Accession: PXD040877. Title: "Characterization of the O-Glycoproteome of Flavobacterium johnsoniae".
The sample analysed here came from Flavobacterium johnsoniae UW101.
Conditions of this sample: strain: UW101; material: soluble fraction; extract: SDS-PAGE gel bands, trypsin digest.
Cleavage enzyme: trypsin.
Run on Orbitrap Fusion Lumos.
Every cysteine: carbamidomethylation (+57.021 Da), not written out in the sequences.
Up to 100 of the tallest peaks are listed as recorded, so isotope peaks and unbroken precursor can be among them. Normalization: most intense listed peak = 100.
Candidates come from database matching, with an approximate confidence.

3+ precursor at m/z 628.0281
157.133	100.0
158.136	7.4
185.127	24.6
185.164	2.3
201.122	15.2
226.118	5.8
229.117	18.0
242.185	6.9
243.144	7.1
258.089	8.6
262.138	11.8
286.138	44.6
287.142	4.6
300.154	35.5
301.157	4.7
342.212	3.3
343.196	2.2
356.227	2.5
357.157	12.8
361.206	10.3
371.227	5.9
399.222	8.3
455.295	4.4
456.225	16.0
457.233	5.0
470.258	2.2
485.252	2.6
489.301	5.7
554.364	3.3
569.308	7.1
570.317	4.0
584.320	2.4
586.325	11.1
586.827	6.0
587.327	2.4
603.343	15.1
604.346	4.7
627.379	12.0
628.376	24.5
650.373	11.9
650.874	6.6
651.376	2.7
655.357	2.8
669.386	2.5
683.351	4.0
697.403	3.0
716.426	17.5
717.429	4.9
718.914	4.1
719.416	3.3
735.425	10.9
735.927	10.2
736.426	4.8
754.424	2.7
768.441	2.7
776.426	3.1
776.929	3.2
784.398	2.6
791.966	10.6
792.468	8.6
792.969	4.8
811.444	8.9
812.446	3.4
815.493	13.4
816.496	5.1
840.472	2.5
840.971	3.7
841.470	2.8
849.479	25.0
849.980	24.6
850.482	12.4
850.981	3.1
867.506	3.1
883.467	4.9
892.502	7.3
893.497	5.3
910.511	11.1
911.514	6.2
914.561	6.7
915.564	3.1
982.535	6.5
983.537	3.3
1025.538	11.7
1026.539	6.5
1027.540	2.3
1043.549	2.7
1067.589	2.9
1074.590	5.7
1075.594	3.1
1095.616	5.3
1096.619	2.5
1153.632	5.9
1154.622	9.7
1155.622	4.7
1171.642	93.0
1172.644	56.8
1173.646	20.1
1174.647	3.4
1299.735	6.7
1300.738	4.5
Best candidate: AIDLGLKPCVVINKVDK
ID confidence: 99%
Modified residues: only the fixed ones
Elemental formula: C84H148N22O24S
Calculated monoisotopic mass: 1881.0758 Da
Precursor mass error: -7.1 ppm
Intensity explained: 82%
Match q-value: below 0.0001
From protein: Large ribosomal subunit assembly factor BipA (bipA, A5FA32)
Location: 115-131
Species: Flavobacterium johnsoniae
Ion assignments: a2 = 157.133, a2 isotope = 158.136, b2 = 185.127, int ID-CO = 201.122, int ID = 229.117, int LK = 242.185, int NK = 243.144, int PC = 258.089, y2 = 262.138, int DLG = 286.138, int DLG isotope = 287.142, b3 = 300.154, b3 isotope = 301.157, int NKV = 342.212, y3-H2O = 343.196, int INK = 356.227, int PCV = 357.157, y3 = 361.206, int IDLG = 399.222, int VINK = 455.295, int PCVV = 456.225, int PCVV isotope = 457.233, b5 = 470.258, int KPCV = 485.252, y4 = 489.301, int PCVVI = 569.308, y10²⁺ = 586.325, y10²⁺ isotope = 586.827, y10²⁺ 2nd isotope = 587.327, y5 = 603.343, y16³⁺ = 604.346, y11²⁺ = 650.373, y11²⁺ isotope = 650.874, y11²⁺ 2nd isotope = 651.376, int PCVVIN = 683.351, y6 = 716.426, y6 isotope = 717.429, y13²⁺ = 735.425, y13²⁺ isotope = 735.927, y13²⁺ 2nd isotope = 736.426, y14²⁺ = 791.966, y14²⁺ isotope = 792.468, y14²⁺ 2nd isotope = 792.969, y7 = 815.493, y7 isotope = 816.496, y15-H2O²⁺ = 840.472, y15-NH3²⁺ = 840.971, y15-NH3²⁺ isotope = 841.470, y15²⁺ = 849.479, y15²⁺ isotope = 849.980, y15²⁺ 2nd isotope = 850.482, y15²⁺ 3rd isotope = 850.981, y8 = 914.561, y8 isotope = 915.564, b10 = 1067.589, y9 = 1074.590, y9 isotope = 1075.594, y10-H2O = 1153.632, y10-NH3 = 1154.622, y10-NH3 isotope = 1155.622, y10 = 1171.642, y10 isotope = 1172.644, y10 2nd isotope = 1173.646, y10 3rd isotope = 1174.647, y11 = 1299.735, y11 isotope = 1300.738